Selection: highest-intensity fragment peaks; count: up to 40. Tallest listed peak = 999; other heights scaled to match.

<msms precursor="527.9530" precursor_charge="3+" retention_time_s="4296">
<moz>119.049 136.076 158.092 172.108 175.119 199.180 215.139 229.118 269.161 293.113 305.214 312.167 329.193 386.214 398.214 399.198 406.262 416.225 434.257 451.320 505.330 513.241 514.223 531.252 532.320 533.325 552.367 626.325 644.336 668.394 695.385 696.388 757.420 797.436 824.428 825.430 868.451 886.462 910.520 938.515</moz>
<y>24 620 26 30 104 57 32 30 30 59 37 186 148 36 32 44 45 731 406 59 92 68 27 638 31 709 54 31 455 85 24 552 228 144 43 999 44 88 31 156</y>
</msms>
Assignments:
* 825.430 = b4
* 416.225 = y4
* 533.325 = b2
* 531.252 = y5
* 136.076 = immonium Y
* 696.388 = b3
* 644.336 = y6
* 434.257 = b1
* 757.420 = y7
* 312.167 = y3-NH3
* 938.515 = b5
* 329.193 = y3
* 797.436 = a4
* 175.119 = y1
* 505.330 = a2
* 886.462 = y8
* 668.394 = a3
* 513.241 = y5-H2O
* 293.113 = int(YE)
* 406.262 = a1
* 868.451 = y8-H2O
* 399.198 = y4-NH3
* 305.214 = whole tag
* 398.214 = y4-H2O
* 626.325 = y6-H2O
* 910.520 = a5
* 229.118 = int(LD)
* 514.223 = y5-NH3
* 158.092 = y1-NH3
Rank 1: [+304.2071]-EVYELLDSPGR
Match confidence: almost certain
Mods: a TMTpro tag on the N-terminus
Chemical formula: C64[13C]7H113N15[15N]2O23
Monoisotopic mass: 1580.8371 Da
Precursor error: +0.1 ppm
Bonds covered: 9 of 10
Organism: Rattus norvegicus

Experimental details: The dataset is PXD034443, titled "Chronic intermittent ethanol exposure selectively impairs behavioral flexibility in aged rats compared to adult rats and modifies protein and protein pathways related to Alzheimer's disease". The sample is from Rattus norvegicus. Recorded for this sample: material: hippocampus; time: aged (70 weeks old at start); tmt mix: ethanol gavage and water gavage rats; fraction: 17. Protein digestion was performed with trypsin. Instrument: Q Exactive HF.